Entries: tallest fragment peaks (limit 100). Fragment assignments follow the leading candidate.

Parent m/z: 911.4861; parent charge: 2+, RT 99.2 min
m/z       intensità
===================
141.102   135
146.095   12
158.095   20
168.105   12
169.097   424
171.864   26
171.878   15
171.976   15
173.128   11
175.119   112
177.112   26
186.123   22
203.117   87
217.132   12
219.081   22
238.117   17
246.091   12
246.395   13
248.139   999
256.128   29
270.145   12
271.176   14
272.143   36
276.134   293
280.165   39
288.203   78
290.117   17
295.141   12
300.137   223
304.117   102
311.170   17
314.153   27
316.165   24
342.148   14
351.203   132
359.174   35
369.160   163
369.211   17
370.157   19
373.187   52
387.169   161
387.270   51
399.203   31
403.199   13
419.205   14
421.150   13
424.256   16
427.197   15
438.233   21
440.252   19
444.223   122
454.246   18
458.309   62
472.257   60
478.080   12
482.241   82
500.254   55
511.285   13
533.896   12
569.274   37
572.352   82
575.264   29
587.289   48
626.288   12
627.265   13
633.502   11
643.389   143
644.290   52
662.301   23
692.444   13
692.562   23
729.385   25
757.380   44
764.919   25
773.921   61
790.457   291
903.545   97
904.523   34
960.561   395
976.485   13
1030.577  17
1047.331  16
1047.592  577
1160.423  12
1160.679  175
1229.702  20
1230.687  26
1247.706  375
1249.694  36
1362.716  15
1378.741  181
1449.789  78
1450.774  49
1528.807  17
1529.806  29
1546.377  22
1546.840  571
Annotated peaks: 175.12 -> y1+, 288.20 -> y2+, 387.27 -> y3+, 458.31 -> y4+, 572.35 -> y5+, 643.39 -> y6+, 790.46 -> y7+, 903.55 -> y8+, 960.56 -> y9+, 1047.59 -> y10+, 1160.68 -> y11+, 1247.71 -> y12+, 1378.74 -> y13+, 1449.79 -> y14+, 1546.84 -> y15+, 773.92 -> y15++, 276.13 -> b2+, 373.19 -> b3+, 444.22 -> b4+, 575.26 -> b5+, 662.30 -> b6+, 158.10 -> y1-NH3+, 271.18 -> y2-NH3+, 1030.58 -> y10-NH3+, 1229.70 -> y12-H2O+, 1230.69 -> y12-NH3+, 1529.81 -> y15-NH3+, 764.92 -> y15-H2O++, 644.29 -> b6-H2O+, 248.14 -> a2+, 141.10 -> int(PA-CO), 169.10 -> int(PA), 219.08 -> int(MS), 290.12 -> int(AMS), 300.14 -> int(PAM), 316.17 -> int(FPA), 387.17 -> int(PAMS), 403.20 -> int(AMSL), 500.25 -> int(PAMSL), 587.29 -> int(PAMSLS)
Best match: (+57.02)-AFPAMSLSGLFANAVLR
Probability correct: 65%
Lower-ranked matches: none

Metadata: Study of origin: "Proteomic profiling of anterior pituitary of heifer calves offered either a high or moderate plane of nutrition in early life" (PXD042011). Organism of origin: Bos taurus. Recorded for this sample: material: anterior pituitary; treatment: high plane of nutrition; time: 21 weeks of age. Digestion protease: trypsin. Fragmentation by HCD; spectra measured on Q Exactive HF.